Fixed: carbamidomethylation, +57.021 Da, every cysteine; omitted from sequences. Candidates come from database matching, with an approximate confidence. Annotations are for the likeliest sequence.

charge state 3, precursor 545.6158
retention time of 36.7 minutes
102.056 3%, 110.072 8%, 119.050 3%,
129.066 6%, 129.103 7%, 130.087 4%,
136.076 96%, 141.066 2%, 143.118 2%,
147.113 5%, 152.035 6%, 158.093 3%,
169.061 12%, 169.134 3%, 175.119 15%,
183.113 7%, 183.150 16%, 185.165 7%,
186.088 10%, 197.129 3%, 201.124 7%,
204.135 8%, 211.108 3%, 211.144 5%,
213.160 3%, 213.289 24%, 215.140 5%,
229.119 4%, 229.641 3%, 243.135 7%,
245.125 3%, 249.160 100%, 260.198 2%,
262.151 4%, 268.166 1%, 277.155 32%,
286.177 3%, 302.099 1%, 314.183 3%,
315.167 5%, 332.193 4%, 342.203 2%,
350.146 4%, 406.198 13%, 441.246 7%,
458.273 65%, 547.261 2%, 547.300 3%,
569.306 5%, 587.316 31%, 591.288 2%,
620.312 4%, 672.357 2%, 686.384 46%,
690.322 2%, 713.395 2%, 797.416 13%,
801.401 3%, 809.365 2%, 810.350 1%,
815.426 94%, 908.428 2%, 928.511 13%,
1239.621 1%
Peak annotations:
147.113: y1
204.135: y2
332.193: y3
1239.621: y11
620.312: y11^2+
186.088: b2
129.103: y1-18
130.087: y1-17
314.183: y3-18
315.167: y3-17
713.395: y7-64
169.061: b2-17
158.093: a2
110.072: imm H
Match: GQPLPDHLQM(ox)AVQGK
Confidence: 0.90
Close rivals: n/a
PTMs: oxidation on M10; Elemental formula: C70H115N21O22S; Calculated monoisotopic mass: 1633.8246 Da; Precursor mass error: +0.6 ppm; Matched intensity: 10%; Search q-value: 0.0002

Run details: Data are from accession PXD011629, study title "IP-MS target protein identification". Sample details: material: SDS-PAGE gel band of immunoprecipitate; treatment: immunoprecipitation with monoclonal antibody; extract: antibody pull-down, in-gel digest. Peptides were generated by digestion with trypsin. The experiment used HCD for fragmentation.